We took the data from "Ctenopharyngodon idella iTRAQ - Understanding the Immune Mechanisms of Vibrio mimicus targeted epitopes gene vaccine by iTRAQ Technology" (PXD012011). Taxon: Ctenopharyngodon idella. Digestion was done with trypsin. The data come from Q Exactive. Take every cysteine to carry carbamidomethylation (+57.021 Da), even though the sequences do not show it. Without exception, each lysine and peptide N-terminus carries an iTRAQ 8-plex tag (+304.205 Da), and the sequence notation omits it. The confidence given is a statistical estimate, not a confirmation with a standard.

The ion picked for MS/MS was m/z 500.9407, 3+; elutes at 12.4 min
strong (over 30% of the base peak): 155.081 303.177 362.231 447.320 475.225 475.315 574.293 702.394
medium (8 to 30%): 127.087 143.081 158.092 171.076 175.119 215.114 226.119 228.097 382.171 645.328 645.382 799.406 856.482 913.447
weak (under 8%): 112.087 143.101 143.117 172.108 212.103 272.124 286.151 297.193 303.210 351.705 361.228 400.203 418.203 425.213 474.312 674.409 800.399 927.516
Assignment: GLP(+15.99)GGPGAVGDAGR, strong
Share of listed intensity explained: 87% | Cleavages seen: 11 of 13 | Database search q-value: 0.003 | Species: Ctenopharyngodon idella | Neutral mass: 1499.800 Da
Ions assigned: y1 at 175.119, y3 at 303.177, y4 at 418.203, y5 at 475.225, y6 at 574.293, y7 at 645.328, y9 at 799.406, y9++ at 400.203, y11 at 913.447, b1 at 362.231, b2 at 475.315, b4 at 645.382, b7 at 856.482, b8 at 927.516, y1-NH3 at 158.092, y2-NH3 at 215.114, y3-NH3 at 286.151, a2 at 447.320, int. GP-CO at 127.087, int. P(+15.99)G-CO at 143.081, int. GP at 155.081, int. P(+15.99)G at 171.076, int. GGP at 212.103, int. PGA at 226.119, int. P(+15.99)GG at 228.097, int. VGD at 272.124, int. P(+15.99)GGPG at 382.171, imm. R-NH3 at 112.087